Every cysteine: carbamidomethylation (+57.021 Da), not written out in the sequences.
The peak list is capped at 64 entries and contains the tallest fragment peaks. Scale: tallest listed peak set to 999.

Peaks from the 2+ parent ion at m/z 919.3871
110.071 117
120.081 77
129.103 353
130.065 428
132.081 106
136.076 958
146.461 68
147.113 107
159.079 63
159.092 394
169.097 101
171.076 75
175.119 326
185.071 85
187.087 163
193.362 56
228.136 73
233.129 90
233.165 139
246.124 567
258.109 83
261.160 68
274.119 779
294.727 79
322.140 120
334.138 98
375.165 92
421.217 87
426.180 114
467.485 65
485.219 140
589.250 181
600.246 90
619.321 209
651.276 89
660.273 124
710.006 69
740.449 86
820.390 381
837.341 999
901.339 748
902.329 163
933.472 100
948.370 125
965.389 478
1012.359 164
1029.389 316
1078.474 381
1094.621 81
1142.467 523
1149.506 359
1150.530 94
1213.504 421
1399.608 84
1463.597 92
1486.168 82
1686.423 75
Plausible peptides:
* SWTSYALQGEDDYM(ox)R [0.99]
Modifications: oxidation on M14
Calculated mass: 1836.7625 Da
Backbone bonds with an ion: 9 of 14
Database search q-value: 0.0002
Protein match: Cysteine peptidase C (CPC) (Tb06.3D8.230, D6XHE1)
Protein positions: 231-245
Protein's organism: Trypanosoma brucei
Precursor neutral mass: 1836.760 Da
Fragment matches:
y1 175.12
y3 485.22
y4 600.25
y7 901.34
y8 1029.39
y9 1142.47
y10 1213.50
y12 1463.60
b2 274.12
b3 375.17
y3-CH4SO 421.22
y5-CH4SO 651.28
y7-CH4SO 837.34
y8-CH4SO 965.39
y8-NH3 1012.36
y9-CH4SO 1078.47
y12-CH4SO 1399.61
a2 246.12
internal SYA 322.14
Y immonium 136.08
W immonium 159.09

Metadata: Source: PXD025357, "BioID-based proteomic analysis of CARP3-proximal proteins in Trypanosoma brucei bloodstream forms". Taxon: Trypanosoma brucei. The sample: material: cells; time: bloodstream form. Peptides were generated by digestion with trypsin. Instrument for these spectra: Q Exactive. Charge deconvolution was applied to those fragments whose charge was readable.